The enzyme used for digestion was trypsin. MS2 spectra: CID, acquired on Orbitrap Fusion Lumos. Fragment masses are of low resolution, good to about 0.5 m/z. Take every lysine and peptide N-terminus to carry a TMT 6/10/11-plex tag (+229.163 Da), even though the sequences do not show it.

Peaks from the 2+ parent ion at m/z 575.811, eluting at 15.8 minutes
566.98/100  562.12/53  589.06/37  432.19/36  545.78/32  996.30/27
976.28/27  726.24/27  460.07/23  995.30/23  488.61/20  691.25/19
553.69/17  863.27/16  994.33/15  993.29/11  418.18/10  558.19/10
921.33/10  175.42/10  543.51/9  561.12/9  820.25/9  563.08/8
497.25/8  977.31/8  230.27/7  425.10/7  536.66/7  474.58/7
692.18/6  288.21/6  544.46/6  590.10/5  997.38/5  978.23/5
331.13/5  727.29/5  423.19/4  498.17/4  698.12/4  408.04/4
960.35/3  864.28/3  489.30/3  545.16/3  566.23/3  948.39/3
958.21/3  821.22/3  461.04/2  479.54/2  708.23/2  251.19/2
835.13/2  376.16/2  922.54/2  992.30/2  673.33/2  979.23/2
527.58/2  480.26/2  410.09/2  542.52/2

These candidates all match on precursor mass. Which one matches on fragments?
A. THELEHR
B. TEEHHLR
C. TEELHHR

TEEHHLR, candidate B. Totals of matched b and y ions: 5 for A, 14 for B and 9 for C.

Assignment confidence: 99%
Peak identities:
- y2, 288.21
- y3, 425.10
- y4, 562.12
- y5, 691.25
- y6, 820.25
- b1, 331.13
- b2, 460.07
- b3, 589.06
- b4, 726.24
- b5, 863.27
- b6, 976.28
- b6++, 488.61
- y3-NH3, 408.04
- y4-NH3, 545.16
- b4-H2O, 708.23
- a2, 432.19
- a3, 561.12
- a6, 948.39
- parent-H2O++, 566.98
- b2 13C, 461.04
- y4 13C, 563.08
- b3 13C, 590.10
- y5 13C, 692.18
- b4 13C, 727.29
- y6 13C, 821.22
- b5 13C, 864.28
- b6 13C, 977.31